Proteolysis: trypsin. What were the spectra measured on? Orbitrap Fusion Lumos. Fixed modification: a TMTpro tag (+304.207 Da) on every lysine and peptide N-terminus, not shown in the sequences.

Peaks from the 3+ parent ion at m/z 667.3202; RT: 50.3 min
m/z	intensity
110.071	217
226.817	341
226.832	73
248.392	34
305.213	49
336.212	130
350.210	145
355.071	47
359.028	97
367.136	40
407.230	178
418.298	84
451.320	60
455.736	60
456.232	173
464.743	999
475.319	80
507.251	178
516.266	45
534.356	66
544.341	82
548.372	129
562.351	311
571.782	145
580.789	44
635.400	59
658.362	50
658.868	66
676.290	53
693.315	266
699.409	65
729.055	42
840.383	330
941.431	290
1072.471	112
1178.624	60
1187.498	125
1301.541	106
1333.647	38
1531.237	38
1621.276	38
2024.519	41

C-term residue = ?
R (arginine).

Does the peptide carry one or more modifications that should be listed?
No, none to report.

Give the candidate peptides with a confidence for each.
LGSHNDMTFGEGTSSR
Certainty: very strong, 99%

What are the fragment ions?
mz,ion
464.743,b6++
840.383,y8
562.351,b3
941.431,y9
693.315,y7
110.071,imm H
507.251,y5
407.230,b5++
456.232,b6-NH3++
571.782,b8-H2O++
350.210,b4++
1187.498,y11
1072.471,y10
1301.541,y12
418.298,b1
544.341,b3-H2O
475.319,b2
534.356,a3
699.409,b4
455.736,b6-H2O++
676.290,y7-NH3
305.213,whole tag
580.789,b8++
367.136,int HND

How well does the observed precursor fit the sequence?
The theoretical value, m/z 667.3203, yields a relative error of -0.1 ppm.

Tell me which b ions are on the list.
b1, b2, b3, b4, b5, b6 and b8.

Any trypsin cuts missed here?
No.

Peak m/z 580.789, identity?
What appears at m/z 580.789 is b8++, namely the first 8 residues (LGSHNDMT), charge 2+.